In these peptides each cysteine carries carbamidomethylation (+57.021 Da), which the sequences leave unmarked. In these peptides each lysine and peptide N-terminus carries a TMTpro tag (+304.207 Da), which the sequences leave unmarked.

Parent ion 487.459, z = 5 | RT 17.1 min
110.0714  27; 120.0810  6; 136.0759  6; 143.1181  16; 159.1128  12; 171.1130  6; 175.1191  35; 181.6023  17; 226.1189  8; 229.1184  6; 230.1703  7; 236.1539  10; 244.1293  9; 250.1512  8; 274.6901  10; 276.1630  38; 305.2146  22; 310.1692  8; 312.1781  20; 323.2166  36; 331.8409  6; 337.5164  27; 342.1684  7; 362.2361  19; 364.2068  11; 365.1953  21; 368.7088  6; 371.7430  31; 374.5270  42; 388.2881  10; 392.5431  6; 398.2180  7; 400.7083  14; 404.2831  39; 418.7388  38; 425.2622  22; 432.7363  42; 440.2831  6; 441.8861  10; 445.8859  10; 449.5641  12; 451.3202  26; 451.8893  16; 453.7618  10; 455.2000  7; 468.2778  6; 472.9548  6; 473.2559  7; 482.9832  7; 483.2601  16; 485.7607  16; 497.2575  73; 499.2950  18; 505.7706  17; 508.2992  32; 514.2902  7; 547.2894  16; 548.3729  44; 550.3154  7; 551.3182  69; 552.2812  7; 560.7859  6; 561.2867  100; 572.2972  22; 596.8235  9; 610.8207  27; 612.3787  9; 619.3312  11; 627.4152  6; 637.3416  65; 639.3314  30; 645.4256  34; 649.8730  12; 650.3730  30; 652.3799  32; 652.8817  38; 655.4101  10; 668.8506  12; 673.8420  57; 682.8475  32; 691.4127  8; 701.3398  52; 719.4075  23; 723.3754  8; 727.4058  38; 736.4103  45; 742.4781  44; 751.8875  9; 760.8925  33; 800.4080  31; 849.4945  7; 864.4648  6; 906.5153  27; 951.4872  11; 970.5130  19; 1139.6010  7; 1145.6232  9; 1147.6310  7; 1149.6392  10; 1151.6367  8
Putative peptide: GHLDHEQVGSVGLVEM(ox)LHR, 0.99
Modified residues: oxidation on M16; Chemical formula: C98[13C]7H170N30[15N]2O32S; Calculated mass: 2432.2555 Da; Cleavages seen: 18 of 18; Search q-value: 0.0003; Protein match: WD repeat domain phosphoinositide-interacting protein 4 (Wdr45, Q91VM3); Protein's organism: Mus musculus; Neutral mass: 2432.259 Da; Stretches of unproven order: none
Ion assignments:
110.0714 → immonium H
143.1181 → int GL-CO
171.1130 → int GL
175.1191 → y1+
226.1189 → int VGS-H2O
229.1184 → int LD
244.1293 → int VGS
250.1512 → b2++
305.2146 → intact tag
312.1781 → y2+
331.8409 → b6+++
342.1684 → y5-H2O++
362.2361 → b1+
364.2068 → b4++
368.7088 → y6-CH4SO++
374.5270 → b7+++
400.7083 → y6++
425.2622 → y3+
432.7363 → b5++
453.7618 → y8-CH4SO++
485.7607 → y8++
497.2575 → b6++
499.2950 → b2+
508.2992 → y4-CH4SO+
552.2812 → b7-H2O++
561.2867 → b7++
572.2972 → y4+
610.8207 → b8++
612.3787 → b3+
637.3416 → y5-CH4SO+
639.3314 → b9++
673.8420 → b10-H2O++
682.8475 → b10++
701.3398 → y5+
723.3754 → b11-H2O++
727.4058 → b4+
736.4103 → y6-CH4SO+
751.8875 → b12-H2O++
760.8925 → b12++
800.4080 → y6+
849.4945 → y7-CH4SO+
864.4648 → b5+
906.5153 → y8-CH4SO+
970.5130 → y8+
1149.6392 → y11-CH4SO+

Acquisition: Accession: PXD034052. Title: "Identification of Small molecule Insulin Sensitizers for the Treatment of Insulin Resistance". Sample source (organism): Mus musculus. Experimental condition: multiplex: pooled TMTpro-16plex channels of mixed experimental conditions. The enzyme used for digestion was trypsin. Instrument: Orbitrap Eclipse, HCD.